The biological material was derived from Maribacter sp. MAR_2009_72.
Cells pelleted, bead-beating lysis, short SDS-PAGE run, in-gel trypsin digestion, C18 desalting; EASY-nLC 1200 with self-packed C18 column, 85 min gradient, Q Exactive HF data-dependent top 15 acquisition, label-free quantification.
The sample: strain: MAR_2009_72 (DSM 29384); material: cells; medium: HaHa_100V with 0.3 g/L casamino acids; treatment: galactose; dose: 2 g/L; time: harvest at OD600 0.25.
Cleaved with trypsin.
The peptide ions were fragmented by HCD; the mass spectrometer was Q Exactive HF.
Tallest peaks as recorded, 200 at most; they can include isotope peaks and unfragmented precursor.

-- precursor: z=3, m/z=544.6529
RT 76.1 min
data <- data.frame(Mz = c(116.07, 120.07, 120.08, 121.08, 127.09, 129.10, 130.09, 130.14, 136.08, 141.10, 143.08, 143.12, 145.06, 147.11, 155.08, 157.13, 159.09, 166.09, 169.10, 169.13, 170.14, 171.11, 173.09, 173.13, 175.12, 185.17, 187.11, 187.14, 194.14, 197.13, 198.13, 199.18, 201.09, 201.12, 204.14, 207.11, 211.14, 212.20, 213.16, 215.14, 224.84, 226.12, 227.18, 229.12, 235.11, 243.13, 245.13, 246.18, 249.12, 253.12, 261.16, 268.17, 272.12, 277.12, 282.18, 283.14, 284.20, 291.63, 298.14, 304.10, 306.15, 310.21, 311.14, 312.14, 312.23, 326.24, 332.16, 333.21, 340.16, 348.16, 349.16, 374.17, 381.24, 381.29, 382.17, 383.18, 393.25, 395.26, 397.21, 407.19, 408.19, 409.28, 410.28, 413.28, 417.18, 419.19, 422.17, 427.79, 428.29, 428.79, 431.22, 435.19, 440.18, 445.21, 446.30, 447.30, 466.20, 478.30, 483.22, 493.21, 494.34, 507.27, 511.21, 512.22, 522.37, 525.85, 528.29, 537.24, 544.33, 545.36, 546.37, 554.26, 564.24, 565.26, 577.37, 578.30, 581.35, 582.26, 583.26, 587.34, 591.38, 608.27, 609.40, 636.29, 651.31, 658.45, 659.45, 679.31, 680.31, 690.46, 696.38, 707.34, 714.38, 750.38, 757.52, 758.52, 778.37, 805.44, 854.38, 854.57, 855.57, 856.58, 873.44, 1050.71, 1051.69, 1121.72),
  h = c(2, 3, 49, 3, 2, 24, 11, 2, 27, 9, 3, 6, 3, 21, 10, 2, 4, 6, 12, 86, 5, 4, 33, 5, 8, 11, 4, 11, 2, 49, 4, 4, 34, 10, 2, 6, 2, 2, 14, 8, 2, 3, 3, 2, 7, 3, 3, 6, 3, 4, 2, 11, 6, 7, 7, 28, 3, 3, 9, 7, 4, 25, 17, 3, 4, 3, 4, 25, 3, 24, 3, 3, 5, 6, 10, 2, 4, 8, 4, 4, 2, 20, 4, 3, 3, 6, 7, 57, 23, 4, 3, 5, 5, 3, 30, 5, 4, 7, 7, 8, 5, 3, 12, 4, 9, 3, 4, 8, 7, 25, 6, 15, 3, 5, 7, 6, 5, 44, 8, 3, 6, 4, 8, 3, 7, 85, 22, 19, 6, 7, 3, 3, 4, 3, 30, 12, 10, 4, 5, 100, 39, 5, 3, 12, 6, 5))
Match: AEFYAPVPVLVLSVK
Conf.: 99%
Competing matches: none close
Theoretical neutral mass: 1630.9334 Da
Error: +2.1 ppm
Share of listed intensity explained: 77%
Neutral mass: 1630.937 Da
Fragment matches:
120.08	imm(F)
121.08	imm(F) isotope
129.10	y1-H2O
130.09	y1-NH3
136.08	imm(Y)
141.10	int AP-CO
147.11	y1
169.10	int AP
169.13	int PV-CO
170.14	int PV-CO isotope
173.09	a2
173.13	int LS-CO
185.17	int VL-CO
187.11	int SV
197.13	int PV
198.13	int PV isotope
201.09	b2
201.12	int LS
207.11	int YA-CO
213.16	int VL
215.14	y4-NH3++
235.11	int YA
246.18	y2
249.12	int EF-CO
268.17	int APV
277.12	int EF
283.14	int FY-CO
310.21	int PVL
311.14	int FY
312.14	int FY isotope
312.23	int VLV
326.24	int LVL
332.16	int YAP
333.21	y3
348.16	b3
349.16	b3 isotope
382.17	int FYA
383.18	int FYA isotope
393.25	int PVPV
409.28	int VPVL
410.28	int VPVL isotope
413.28	int LVLS
422.17	int EFY-H2O
427.79	y8++
428.29	y8++ isotope
428.79	y8++ 2nd isotope
440.18	int EFY
446.30	y4
447.30	y4 isotope
483.22	a4
493.21	b4-H2O
511.21	b4
522.37	int PVLVL
525.85	y10++
554.26	a5
582.26	b5
583.26	b5 isotope
609.40	int PVLVLS
651.31	a6
658.45	y6
659.45	y6 isotope
679.31	b6
680.31	b6 isotope
750.38	a7
757.52	y7
758.52	y7 isotope
778.37	b7
854.57	y8
855.57	y8 isotope
856.58	y8 2nd isotope
1121.72	y11